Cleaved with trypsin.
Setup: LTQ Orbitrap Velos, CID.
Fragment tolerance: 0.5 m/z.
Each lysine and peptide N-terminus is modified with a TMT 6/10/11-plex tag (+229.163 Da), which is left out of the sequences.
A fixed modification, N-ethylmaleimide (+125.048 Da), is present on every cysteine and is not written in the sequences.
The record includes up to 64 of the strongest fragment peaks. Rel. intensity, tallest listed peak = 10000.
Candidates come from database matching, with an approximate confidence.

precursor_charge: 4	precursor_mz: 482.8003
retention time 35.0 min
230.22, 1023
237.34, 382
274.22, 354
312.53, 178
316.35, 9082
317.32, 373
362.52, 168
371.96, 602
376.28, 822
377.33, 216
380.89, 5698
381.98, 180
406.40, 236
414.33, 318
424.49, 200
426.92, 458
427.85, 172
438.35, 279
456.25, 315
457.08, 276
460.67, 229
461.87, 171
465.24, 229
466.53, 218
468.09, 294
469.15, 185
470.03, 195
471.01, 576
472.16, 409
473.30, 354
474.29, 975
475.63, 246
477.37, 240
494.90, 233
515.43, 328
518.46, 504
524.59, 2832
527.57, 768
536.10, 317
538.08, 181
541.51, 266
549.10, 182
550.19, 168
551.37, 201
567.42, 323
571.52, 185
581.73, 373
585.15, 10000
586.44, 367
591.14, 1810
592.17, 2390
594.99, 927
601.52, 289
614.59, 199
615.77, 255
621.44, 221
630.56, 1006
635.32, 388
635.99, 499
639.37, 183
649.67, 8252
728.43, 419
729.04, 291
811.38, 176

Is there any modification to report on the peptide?
None to report.

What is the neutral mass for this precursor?
By the relation M = (m/z − 1.00728) × 4, M is 1927.172 Da.

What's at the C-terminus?
Lysine, K.

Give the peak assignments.
- y3(2+), 316.35
- y1, 376.28
- y1+i, 377.33
- y4(2+), 380.89
- y6(2+), 494.90
- y7(2+), 551.37
- b9(2+), 585.15
- y8(2+), 594.99
- y9(2+), 630.56
- b10(2+), 649.67
- y11(2+), 728.43

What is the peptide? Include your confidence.
SRPVASILDEVRK - near certain, 99%

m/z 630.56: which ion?
Assignment for m/z 630.56: y9(2+), i.e. the last 9 residues (ASILDEVRK), charge 2+.

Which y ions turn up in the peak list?
y1, y3, y4, y6, y7, y8, y9 and y11.

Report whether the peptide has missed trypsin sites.
Cleavage was missed after R12, for a total of 1.